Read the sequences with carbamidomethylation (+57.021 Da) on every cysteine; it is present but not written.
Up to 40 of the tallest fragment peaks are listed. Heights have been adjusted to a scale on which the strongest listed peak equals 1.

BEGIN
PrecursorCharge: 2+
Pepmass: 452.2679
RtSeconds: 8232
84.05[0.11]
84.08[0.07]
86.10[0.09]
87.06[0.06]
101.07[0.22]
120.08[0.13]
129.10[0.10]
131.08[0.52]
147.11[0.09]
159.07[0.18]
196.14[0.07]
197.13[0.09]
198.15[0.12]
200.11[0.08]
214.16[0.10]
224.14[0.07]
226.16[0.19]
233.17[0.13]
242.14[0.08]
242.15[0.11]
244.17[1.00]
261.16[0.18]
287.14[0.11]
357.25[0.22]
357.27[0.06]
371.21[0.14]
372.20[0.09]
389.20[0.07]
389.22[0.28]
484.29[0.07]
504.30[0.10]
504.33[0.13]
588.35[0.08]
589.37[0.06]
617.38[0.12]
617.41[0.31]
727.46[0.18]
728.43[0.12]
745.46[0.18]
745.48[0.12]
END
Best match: SAQLFLPK
Est. probability: 90%
Alternative assignments: none close
Calculated monoisotopic mass: 902.5226 Da | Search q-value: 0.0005 | Precursor neutral mass: 902.521 Da | Order not shown by the fragments: S1-A2
Labelled peaks: Imm-Q-NH3 at 84.05; Imm-L/I at 86.10; Imm-Q at 101.07; Imm-F at 120.08; y1-H2O at 129.10; a2 at 131.08; y1 at 147.11; b2 at 159.07; internal AQ at 200.11; internal QL-CO at 214.16; y2-H2O at 226.16; internal LF-CO at 233.17; internal QL at 242.15; y2 at 244.17; internal LF at 261.16; b3 at 287.14; y3 at 357.25; internal QLF at 389.22; y4 at 504.33; y5 at 617.41; y6-NH3 at 728.43; y6 at 745.46

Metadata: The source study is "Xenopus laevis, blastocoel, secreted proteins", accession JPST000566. Sample species: Xenopus laevis. Enzyme used for proteolysis: trypsin.